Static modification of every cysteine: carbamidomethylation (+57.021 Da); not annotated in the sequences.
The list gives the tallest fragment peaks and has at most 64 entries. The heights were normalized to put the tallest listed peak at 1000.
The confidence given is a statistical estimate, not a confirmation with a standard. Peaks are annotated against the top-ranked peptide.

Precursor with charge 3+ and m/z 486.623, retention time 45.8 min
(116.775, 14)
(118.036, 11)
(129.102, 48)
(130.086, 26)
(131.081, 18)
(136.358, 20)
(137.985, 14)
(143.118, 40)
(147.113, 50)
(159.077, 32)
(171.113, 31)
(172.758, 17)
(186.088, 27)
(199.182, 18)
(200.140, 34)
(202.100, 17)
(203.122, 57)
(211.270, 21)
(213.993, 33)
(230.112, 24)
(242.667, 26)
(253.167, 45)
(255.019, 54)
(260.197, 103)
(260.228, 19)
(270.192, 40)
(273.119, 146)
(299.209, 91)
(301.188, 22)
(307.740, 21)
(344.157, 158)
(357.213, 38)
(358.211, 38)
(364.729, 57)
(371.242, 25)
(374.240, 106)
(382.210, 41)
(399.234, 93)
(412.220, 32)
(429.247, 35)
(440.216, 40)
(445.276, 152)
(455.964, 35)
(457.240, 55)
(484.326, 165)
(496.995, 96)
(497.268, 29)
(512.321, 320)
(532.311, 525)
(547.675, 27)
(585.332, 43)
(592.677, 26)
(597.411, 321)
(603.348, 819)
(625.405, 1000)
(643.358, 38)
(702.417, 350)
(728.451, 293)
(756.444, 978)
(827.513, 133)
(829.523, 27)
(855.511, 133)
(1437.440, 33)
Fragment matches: 129.102 [y1-H2O], 130.086 [y1-NH3], 131.081 [int. AS-CO], 143.118 [int. VA-CO], 147.113 [y1], 159.077 [int. AS], 171.113 [int. VA], 186.088 [int. AN], 230.112 [int. ASA], 253.167 [b2-NH3], 260.197 [y2], 270.192 [b2], 273.119 [int. SAN], 344.157 [int. ASAN], 357.213 [y3-NH3], 371.242 [a3], 374.240 [y3], 382.210 [b3-NH3], 399.234 [b3], 445.276 [y4], 484.326 [a4], 512.321 [b4], 532.311 [y5], 585.332 [y6-H2O], 597.411 [a5], 603.348 [y6], 625.405 [b5], 702.417 [y7], 728.451 [a6], 756.444 [b6], 827.513 [a7], 855.511 [b7]
Proposed peptides:
1) LREILMVASANIK	99%
Mods: none
Formula: C64H116N18O18S
Monoisotopic mass: 1456.8436 Da
Matched intensity: 86%
Bonds covered: 11 of 12
Source protein: DNA-directed RNA polymerase I subunit RPA1 (POLR1A, O95602)
Protein's organism: Homo sapiens
Residues the ladder does not order: L1-R2

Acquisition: Organism(s): Homo sapiens. The protease used was trypsin. Fragmentation mode: HCD.